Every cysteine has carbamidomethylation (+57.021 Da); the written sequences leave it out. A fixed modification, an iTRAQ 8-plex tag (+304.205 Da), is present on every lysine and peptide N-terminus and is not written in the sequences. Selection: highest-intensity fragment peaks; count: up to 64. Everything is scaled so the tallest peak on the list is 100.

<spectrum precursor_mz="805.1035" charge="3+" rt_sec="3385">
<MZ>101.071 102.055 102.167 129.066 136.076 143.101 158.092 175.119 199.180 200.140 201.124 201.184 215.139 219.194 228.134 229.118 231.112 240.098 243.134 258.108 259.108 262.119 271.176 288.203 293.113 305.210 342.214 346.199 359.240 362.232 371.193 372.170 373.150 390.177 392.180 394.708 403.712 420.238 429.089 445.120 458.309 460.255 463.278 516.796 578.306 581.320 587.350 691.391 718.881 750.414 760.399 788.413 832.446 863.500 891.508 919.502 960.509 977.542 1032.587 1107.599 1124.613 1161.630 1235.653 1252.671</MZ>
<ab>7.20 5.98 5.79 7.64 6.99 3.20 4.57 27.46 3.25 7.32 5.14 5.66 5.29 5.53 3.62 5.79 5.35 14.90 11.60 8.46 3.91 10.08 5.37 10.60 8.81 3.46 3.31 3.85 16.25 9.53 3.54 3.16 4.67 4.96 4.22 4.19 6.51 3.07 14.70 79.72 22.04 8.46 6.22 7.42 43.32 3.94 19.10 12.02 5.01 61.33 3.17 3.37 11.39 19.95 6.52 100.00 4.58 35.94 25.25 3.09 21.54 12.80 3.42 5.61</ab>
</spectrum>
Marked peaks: imm. Q (101.071) | imm. E (102.055) | imm. Y (136.076) | y1-NH3 (158.092) | y1 (175.119) | int. NI-CO (200.140) | int. DL-CO (201.124) | int. LE-CO (215.139) | int. NI (228.134) | int. DL (229.118) | int. EQ-H2O (240.098) | int. LE (243.134) | int. EQ (258.108) | int. FN (262.119) | y2-NH3 (271.176) | y2 (288.203) | int. YE (293.113) | intact tag (305.210) | y3-NH3 (342.214) | y3 (359.240) | b1 (362.232) | int. LEQ (371.193) | int. QFN (390.177) | int. YEV (392.180) | y4 (458.309) | b2 (463.278) | b3 (578.306) | y5 (587.350) | b4 (691.391) | y6 (750.414) | b5-H2O (788.413) | y7 (863.500) | a6 (891.508) | b6 (919.502) | y8-NH3 (960.509) | y8 (977.542) | b7 (1032.587) | y9 (1124.613) | b8 (1161.630) | y10-NH3 (1235.653) | y10 (1252.671)
Peptide: GTDLDLLEQFNIYEVALR
Certainty: 99%
Modifications: only the fixed ones; Precursor mass error: +1.8 ppm; Backbone bonds with an ion: 16 of 17; Precursor neutral mass: 2412.289 Da; Stretches of unproven order: D5-L6

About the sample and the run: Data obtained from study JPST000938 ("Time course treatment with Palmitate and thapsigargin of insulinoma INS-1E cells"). The sample was sourced from Rattus rattus. Recorded for this sample: material: INS-1E insulinoma cells; strain: INS-1E. The proteins underwent trypsin digestion. Acquired on LTQ Orbitrap Velos with HCD.